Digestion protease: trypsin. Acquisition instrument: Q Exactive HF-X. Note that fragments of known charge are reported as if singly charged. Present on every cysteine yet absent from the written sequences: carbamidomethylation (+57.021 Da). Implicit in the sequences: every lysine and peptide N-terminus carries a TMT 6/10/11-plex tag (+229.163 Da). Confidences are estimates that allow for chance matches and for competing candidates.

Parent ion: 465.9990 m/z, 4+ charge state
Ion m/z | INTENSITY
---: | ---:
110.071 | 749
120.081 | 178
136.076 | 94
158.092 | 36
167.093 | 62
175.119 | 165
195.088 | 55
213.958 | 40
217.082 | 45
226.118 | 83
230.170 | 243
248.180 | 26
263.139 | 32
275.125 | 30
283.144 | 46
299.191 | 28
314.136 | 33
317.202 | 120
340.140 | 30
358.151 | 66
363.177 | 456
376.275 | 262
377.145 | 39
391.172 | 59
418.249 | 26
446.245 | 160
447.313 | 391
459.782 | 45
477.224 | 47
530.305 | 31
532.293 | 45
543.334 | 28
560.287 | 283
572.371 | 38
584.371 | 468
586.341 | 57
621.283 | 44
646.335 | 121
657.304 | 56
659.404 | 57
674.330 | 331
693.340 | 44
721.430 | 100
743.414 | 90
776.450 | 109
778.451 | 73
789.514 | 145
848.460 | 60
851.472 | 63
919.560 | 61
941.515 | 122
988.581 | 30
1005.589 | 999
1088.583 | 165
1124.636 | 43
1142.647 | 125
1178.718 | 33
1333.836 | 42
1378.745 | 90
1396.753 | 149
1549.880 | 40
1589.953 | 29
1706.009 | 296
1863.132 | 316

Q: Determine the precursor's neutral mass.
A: The m/z less the proton mass (1.00728), all multiplied by 4, is 1859.967 Da.

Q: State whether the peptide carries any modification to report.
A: No.

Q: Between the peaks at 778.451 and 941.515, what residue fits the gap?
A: The separation is 163.064, consistent with tyrosine (Y) at residue mass 163.063.

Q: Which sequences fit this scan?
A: SENNVFYGHHAK (prob. 99%)

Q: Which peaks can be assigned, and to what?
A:
ion	m/z
y1+	376.28
y2+	447.31
y3+	584.37
y4+	721.43
y5+	778.45
y6+	941.52
y7+	1088.58
b1+	317.20
b2+	446.25
b3+	560.29
b4+	674.33
b4-NH3+	657.30
a2+	418.25
a3+	532.29
a4+	646.34
internal-GH-CO	167.09
internal-GH	195.09
internal-HH	275.13
internal-YGH	358.15
imm(H)	110.07
imm(F)	120.08
imm(Y)	136.08
intact tag	230.17

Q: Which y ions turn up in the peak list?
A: y1, y2, y3, y4, y5, y6 and y7.

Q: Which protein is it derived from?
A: WD repeat-containing protein 1 (WDR1, O75083), residues 523 to 534.

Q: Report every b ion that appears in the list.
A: b1, b2, b3 and b4.